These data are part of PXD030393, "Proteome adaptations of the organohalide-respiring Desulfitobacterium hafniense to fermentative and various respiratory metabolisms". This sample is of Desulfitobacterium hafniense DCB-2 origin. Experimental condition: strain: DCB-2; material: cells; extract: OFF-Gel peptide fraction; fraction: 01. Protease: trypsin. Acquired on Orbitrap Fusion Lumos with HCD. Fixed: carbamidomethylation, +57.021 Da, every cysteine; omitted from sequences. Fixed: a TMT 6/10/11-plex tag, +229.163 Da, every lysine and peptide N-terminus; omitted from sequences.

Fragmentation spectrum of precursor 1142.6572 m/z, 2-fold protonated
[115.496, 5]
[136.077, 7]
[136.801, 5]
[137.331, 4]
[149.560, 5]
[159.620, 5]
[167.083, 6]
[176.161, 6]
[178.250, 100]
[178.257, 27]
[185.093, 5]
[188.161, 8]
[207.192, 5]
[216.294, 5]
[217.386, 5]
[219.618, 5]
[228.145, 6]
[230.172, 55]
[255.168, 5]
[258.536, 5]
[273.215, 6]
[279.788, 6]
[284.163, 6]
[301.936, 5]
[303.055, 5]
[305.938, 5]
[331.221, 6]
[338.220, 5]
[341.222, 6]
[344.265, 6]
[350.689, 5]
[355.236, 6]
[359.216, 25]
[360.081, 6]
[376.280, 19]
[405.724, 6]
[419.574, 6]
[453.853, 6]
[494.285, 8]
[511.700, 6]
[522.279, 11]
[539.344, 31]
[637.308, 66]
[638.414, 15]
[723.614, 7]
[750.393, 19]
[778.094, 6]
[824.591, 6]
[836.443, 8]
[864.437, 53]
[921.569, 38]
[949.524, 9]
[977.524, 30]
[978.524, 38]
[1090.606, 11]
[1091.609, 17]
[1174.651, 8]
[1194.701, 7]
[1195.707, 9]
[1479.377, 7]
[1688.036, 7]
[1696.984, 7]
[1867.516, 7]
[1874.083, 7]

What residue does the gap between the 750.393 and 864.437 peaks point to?
Gap of 114.044 observed, consistent with residue mass 114.043 for asparagine (N).

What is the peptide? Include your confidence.
EYDLNLITTAPSVVYK, probability 99%

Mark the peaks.
376.280: y(1), 539.344: y(2), 638.414: y(3), 921.569: y(6), 1194.701: y(9), 359.216: b(1), 522.279: b(2), 637.308: b(3), 750.393: b(4), 864.437: b(5), 977.524: b(6), 1090.606: b(7), 331.221: a(1), 494.285: a(2), 836.443: a(5), 949.524: a(6), 167.083: PS-H2O internal, 185.093: PS internal, 284.163: PSV internal, 341.222: LNL internal, 136.077: Imm-Y, 230.172: intact tag, 1195.707: y(9) isotope

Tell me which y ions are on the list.
y1, y2, y3, y6 and y9.

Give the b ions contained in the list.
b1, b2, b3, b4, b5, b6 and b7.

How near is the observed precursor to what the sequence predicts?
The m/z calculates to 1142.6457, so the error is +10.1 ppm.

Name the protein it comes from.
Elongation factor 4 (lepA, B8FUP2), residues 362 to 377.